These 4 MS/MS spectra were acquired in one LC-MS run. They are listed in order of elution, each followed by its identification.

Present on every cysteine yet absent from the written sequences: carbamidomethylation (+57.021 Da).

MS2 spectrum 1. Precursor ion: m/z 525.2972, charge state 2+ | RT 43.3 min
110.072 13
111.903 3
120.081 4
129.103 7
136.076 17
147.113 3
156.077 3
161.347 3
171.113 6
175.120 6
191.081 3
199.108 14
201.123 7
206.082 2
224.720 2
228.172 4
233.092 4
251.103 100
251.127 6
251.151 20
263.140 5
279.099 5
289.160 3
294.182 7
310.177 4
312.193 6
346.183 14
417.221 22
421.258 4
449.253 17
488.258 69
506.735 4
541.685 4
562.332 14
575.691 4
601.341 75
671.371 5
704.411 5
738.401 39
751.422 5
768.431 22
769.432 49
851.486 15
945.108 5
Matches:
* TPLHLAAGNR (99%)
Formula: C45H76N16O13 | Matched intensity: 55% | Backbone bonds with an ion: 8 of 9
Ions assigned:
| m/z | ion |
|---|---|
| 110.072 | imm(H) |
| 171.113 | a2 |
| 175.120 | y1 |
| 199.108 | b2 |
| 251.151 | internal LH |
| 289.160 | y2 |
| 294.182 | b3-H2O |
| 312.193 | b3 |
| 346.183 | y3 |
| 417.221 | y4 |
| 421.258 | a4 |
| 449.253 | b4 |
| 488.258 | y5 |
| 562.332 | b5 |
| 601.341 | y6 |
| 704.411 | b7 |
| 738.401 | y7 |
| 851.486 | y8 |

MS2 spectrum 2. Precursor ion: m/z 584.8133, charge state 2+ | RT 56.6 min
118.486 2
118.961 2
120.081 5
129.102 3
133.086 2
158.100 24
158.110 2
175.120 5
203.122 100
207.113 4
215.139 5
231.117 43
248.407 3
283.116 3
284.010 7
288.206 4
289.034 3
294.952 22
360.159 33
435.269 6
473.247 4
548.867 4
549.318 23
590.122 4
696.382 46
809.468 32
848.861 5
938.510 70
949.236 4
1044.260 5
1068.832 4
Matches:
* MVELFNFIR (99%)
Formula: C55H85N13O13S | Matched intensity: 77% | Backbone bonds with an ion: 7 of 8
Ions assigned:
| m/z | ion |
|---|---|
| 120.081 | imm(F) |
| 175.120 | y1 |
| 203.122 | a2 |
| 231.117 | b2 |
| 288.206 | y2 |
| 360.159 | b3 |
| 435.269 | y3 |
| 473.247 | b4 |
| 549.318 | y4 |
| 696.382 | y5 |
| 809.468 | y6 |
| 938.510 | y7 |

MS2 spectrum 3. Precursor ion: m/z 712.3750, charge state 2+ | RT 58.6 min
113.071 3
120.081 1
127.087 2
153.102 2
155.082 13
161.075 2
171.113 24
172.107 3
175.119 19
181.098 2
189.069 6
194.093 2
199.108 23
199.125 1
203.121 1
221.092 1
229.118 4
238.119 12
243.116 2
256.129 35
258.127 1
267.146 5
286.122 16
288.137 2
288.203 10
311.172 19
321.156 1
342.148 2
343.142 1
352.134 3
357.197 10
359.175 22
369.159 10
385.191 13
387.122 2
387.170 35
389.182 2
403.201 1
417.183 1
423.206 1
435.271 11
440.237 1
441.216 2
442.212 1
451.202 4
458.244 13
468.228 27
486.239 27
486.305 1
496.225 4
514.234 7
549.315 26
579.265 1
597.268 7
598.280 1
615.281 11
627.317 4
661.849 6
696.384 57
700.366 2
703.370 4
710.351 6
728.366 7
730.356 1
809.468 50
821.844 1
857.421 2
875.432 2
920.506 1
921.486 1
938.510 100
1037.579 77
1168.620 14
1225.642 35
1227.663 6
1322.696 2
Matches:
* TPGMVELFNFIR (99%)
Formula: C66H102N16O17S | Matched intensity: 90% | Backbone bonds with an ion: 11 of 11
Ions assigned:
| m/z | ion |
|---|---|
| 120.081 | imm(F) |
| 127.087 | internal PG-CO |
| 155.082 | internal PG |
| 161.075 | internal GM-CO |
| 171.113 | a2 |
| 175.119 | y1 |
| 181.098 | b2-H2O |
| 189.069 | internal GM |
| 199.108 | b2 |
| 229.118 | internal VE |
| 238.119 | b3-H2O |
| 256.129 | b3 |
| 286.122 | internal PGM |
| 288.137 | internal GMV |
| 288.203 | y2 |
| 359.175 | a4 |
| 369.159 | b4-H2O |
| 385.191 | internal PGMV |
| 387.170 | b4 |
| 417.183 | internal GMVE |
| 435.271 | y3 |
| 458.244 | a5 |
| 468.228 | b5-H2O |
| 486.239 | b5 |
| 514.234 | internal PGMVE |
| 549.315 | y4 |
| 597.268 | b6-H2O |
| 615.281 | b6 |
| 627.317 | internal PGMVEL |
| 661.849 | y11^2+ |
| 696.384 | y5 |
| 700.366 | a7 |
| 703.370 | prec-H2O^2+ |
| 710.351 | b7-H2O |
| 728.366 | b7 |
| 809.468 | y6 |
| 857.421 | b8-H2O |
| 875.432 | b8 |
| 920.506 | y7-H2O |
| 921.486 | y7-NH3 |
| 938.510 | y7 |
| 1037.579 | y8 |
| 1168.620 | y9 |
| 1225.642 | y10 |
| 1322.696 | y11 |

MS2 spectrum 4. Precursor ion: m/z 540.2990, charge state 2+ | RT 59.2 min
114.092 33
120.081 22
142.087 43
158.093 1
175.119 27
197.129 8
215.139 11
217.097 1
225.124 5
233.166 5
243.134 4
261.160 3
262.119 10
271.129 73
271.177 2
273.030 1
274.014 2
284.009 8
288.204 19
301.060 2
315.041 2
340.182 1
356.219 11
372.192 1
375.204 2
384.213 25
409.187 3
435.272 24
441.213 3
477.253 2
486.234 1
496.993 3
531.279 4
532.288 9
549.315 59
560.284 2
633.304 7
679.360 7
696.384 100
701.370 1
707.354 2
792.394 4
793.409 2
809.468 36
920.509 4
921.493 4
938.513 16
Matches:
* [+42.0106]-VELFNFIR (99%)
Formula: C52H78N12O13 | Matched intensity: 89% | Backbone bonds with an ion: 7 of 7
Ions assigned:
| m/z | ion |
|---|---|
| 114.092 | a1 |
| 120.081 | imm(F) |
| 142.087 | b1 |
| 158.093 | y1-NH3 |
| 175.119 | y1 |
| 233.166 | internal LF-CO |
| 243.134 | a2 |
| 261.160 | internal LF |
| 262.119 | internal FN |
| 271.129 | b2 |
| 271.177 | y2-NH3 |
| 288.204 | y2 |
| 340.182 | y5-NH3^2+ |
| 356.219 | a3 |
| 375.204 | internal LFN |
| 384.213 | b3 |
| 409.187 | internal FNF |
| 435.272 | y3 |
| 531.279 | b4 |
| 532.288 | y4-NH3 |
| 549.315 | y4 |
| 679.360 | y5-NH3 |
| 696.384 | y5 |
| 792.394 | b6 |
| 809.468 | y6 |
| 920.509 | y7-H2O |
| 921.493 | y7-NH3 |
| 938.513 | y7 |

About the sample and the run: The origin of the sample is Homo sapiens. Fragmentation technique: HCD.